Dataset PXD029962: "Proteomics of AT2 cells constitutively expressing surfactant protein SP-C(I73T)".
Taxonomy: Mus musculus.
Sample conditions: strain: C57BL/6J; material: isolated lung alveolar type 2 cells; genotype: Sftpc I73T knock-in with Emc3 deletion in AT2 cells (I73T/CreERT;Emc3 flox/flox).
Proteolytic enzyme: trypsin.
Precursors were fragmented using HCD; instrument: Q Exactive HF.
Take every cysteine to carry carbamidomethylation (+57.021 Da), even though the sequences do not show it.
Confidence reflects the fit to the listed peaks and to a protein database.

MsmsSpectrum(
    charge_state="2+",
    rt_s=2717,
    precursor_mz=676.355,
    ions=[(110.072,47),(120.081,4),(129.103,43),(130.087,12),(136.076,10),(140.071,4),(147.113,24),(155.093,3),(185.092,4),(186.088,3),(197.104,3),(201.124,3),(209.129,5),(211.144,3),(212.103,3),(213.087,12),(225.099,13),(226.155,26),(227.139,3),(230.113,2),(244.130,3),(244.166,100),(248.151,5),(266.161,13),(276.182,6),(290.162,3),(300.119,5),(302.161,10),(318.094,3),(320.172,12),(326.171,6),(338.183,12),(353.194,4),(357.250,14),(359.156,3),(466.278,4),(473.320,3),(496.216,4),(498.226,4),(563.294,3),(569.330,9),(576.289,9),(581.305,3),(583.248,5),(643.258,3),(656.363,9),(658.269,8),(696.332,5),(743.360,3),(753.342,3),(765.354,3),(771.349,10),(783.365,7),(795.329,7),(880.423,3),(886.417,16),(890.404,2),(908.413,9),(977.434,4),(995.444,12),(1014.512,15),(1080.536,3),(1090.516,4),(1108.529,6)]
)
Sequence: TVFNLGTM(ox)DLPK
Estimated confidence: 0.90
Also possible: none
PTMs: oxidation on M8
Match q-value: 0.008
Measured neutral mass: 1350.695 Da
Stretches of unproven order: T1-V2, F3-M8
Explained peaks: 120.081 -> imm. F; 129.103 -> y1-H2O+; 130.087 -> y1-NH3+; 147.113 -> y1+; 201.124 -> b2+; 226.155 -> y2-H2O+; 227.139 -> y2-NH3+; 244.166 -> y2+; 326.171 -> int DLP; 357.250 -> y3+; 576.289 -> y10++; 656.363 -> y6-CH4SO+; 880.423 -> b8+; 977.434 -> b9-H2O+; 995.444 -> b9+; 1080.536 -> a10+; 1090.516 -> b10-H2O+; 1108.529 -> b10+